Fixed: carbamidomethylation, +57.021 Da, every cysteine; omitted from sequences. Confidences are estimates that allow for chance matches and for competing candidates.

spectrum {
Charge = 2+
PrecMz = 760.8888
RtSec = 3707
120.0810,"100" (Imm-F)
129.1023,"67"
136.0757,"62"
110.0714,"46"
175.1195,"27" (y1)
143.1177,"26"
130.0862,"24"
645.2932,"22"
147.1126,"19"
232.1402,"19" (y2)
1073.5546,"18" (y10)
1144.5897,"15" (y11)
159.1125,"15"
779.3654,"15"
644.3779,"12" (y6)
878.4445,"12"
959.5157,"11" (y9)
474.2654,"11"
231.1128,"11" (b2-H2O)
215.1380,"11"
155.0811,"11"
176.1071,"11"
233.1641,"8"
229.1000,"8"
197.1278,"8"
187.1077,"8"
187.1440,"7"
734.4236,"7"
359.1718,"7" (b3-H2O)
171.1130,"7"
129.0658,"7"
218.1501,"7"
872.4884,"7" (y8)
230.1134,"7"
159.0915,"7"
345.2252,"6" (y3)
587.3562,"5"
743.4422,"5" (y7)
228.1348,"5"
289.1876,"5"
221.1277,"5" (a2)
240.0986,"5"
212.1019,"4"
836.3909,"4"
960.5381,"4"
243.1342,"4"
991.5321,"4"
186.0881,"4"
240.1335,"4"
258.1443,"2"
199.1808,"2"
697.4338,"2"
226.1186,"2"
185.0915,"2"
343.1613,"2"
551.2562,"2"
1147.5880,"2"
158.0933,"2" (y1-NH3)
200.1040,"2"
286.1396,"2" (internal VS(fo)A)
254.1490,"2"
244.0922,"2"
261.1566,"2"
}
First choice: FTQANSEVS(fo)ALLGR
Confidence: highly likely
Error: -0.0 ppm
Explained intensity: 33%
Backbone bonds with an ion: 9 of 13
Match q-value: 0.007
Measured neutral mass: 1519.763 Da

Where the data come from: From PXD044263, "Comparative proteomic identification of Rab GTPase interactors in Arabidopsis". The material is from Arabidopsis thaliana. Experimental condition: strain: Col-0; material: roots; treatment: naphthyl acetic acid; dose: 5 µM; time: 3 days after treatment (17 days growth); medium: 0.3x Murashige and Skoog, 1% sucrose, liquid; extract: anti-GFP co-immunoprecipitation of crosslinked microsomes. Proteolytic enzyme: trypsin. Instrument used: Q Exactive.